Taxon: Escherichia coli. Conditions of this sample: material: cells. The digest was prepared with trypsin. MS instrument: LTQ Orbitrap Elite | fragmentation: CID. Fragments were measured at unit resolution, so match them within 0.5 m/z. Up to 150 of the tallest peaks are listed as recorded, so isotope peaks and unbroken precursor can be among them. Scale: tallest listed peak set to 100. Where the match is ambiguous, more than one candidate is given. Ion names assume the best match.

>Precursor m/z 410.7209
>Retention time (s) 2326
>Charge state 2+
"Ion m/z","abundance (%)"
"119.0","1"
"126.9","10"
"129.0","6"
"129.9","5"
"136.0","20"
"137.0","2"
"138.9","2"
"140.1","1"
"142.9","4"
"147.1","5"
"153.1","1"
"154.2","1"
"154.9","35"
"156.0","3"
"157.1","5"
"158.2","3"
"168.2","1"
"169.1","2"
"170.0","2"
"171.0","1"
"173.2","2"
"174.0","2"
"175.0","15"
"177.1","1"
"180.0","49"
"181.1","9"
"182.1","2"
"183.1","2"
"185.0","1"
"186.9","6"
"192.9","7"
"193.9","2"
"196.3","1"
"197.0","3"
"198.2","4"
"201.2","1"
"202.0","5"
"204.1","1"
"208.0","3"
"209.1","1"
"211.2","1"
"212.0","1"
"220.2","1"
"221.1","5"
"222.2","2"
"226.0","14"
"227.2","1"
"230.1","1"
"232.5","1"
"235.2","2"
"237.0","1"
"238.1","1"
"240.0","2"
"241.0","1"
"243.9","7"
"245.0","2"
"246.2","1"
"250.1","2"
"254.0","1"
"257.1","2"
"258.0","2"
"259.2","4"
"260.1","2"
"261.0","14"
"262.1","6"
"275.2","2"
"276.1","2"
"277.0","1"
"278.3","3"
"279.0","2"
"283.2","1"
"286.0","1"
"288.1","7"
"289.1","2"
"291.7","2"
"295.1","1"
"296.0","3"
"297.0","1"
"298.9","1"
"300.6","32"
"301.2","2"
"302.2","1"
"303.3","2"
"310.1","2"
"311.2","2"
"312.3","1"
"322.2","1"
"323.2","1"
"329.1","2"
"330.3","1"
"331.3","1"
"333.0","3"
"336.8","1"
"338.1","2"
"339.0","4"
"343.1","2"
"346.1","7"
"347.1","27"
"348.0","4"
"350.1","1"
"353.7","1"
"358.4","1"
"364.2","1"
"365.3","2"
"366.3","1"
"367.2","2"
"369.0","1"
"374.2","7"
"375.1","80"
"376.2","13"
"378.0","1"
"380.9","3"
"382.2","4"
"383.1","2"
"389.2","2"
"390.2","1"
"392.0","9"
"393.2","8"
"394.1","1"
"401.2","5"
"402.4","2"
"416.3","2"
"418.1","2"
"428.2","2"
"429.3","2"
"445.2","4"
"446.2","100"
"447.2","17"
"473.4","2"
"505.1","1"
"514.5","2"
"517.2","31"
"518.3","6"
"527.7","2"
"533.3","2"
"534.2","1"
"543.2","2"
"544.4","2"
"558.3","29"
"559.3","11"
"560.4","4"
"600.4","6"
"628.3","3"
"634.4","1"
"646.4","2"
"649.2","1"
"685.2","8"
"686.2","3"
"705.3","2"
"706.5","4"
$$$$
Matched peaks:
147.1	y1
375.1	y3
446.2	y4
374.2	b3
445.2	b4
558.3	b5
346.1	a3
376.2	y3 13C
447.2	y4 13C
559.3	b5 13C
Likeliest peptide: LMEALDK with an M+1 precursor
Match confidence: moderate
Close rivals: DMKASLR - very low
The fragments do not clearly separate these candidates.
Neutral mass: 819.427 Da (M+1 peak)